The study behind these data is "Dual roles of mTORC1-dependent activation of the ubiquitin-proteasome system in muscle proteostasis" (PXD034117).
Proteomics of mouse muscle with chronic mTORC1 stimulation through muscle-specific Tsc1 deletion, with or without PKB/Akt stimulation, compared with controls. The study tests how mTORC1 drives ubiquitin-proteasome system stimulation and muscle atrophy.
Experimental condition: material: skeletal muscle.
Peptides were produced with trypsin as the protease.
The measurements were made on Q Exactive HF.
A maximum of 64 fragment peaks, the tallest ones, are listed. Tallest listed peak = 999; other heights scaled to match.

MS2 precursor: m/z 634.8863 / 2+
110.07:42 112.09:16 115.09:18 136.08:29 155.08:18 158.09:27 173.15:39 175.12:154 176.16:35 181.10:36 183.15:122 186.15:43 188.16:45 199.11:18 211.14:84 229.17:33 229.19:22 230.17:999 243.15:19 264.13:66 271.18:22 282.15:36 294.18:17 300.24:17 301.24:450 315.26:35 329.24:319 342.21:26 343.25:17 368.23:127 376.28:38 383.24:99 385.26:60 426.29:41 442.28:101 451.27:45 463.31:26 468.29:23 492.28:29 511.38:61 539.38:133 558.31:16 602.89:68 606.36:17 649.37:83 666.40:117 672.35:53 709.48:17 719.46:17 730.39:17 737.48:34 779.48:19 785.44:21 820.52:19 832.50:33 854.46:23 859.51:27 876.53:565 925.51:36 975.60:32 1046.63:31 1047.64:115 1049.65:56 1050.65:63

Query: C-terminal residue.
R = arginine.

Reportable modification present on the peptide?
Yes. Mods: a TMT 6/10/11-plex tag on the N-terminus and oxidation on M6.

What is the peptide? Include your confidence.
(tmt)-VPIPTM(ox)PIR (0.99)

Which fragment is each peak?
{"112.09": "Imm-R-NH3", "158.09": "y1-NH3", "175.12": "y1", "230.17": "tag ion", "271.18": "y2-NH3", "301.24": "a1", "329.24": "b1", "368.23": "y3-NH3", "385.26": "y3", "426.29": "b2", "468.29": "y4-CH4SO", "511.38": "a3", "539.38": "b3", "602.89": "prec-CH4SO²⁺", "666.40": "y6-CH4SO", "709.48": "a5", "719.46": "b5-H2O", "730.39": "y6", "737.48": "b5", "779.48": "y7-CH4SO", "820.52": "b6-CH4SO", "876.53": "y8-CH4SO"}

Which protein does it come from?
Titin (Ttn, A2ASS6), residues 9830 to 9838.

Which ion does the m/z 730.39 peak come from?
The signal at m/z 730.39 is annotated y6: the last 6 residues (PTMPIR), charge 1+.

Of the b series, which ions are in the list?
b1, b2, b3 and b5.